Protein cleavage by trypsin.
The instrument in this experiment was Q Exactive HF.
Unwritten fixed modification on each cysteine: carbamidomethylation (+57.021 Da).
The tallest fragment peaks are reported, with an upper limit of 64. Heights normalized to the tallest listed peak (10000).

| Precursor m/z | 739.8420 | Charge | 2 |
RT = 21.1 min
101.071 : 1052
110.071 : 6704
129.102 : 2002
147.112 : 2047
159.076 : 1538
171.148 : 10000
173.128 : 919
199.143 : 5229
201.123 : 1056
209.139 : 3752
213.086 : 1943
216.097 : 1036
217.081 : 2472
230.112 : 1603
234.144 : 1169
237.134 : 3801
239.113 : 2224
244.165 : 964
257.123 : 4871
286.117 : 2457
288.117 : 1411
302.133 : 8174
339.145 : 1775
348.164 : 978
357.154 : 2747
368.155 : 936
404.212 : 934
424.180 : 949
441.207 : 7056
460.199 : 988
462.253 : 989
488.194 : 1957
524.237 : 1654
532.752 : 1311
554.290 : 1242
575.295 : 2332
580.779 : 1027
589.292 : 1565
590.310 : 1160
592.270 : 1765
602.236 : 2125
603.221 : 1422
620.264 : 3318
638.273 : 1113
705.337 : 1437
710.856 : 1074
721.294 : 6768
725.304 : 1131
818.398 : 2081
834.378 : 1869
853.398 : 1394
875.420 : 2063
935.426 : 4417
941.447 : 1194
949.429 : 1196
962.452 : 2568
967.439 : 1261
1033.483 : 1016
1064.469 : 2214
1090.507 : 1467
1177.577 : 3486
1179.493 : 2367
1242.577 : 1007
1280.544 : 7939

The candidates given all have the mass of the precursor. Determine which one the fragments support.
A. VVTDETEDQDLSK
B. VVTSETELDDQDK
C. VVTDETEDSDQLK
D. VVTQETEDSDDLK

Choose A, VVTDETEDQDLSK. Ion types: b and y; matched: 11 for A, 5 for B, 9 for C and 4 for D.

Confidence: fairly high
Matched peaks: {"101.071": "Imm-Q", "129.102": "y1-H2O", "147.112": "y1", "171.148": "a2", "199.143": "b2", "234.144": "y2", "462.253": "y4", "590.310": "y5", "705.337": "y6", "834.378": "y7", "935.426": "y8", "1064.469": "y9", "1179.493": "y10", "1280.544": "y11"}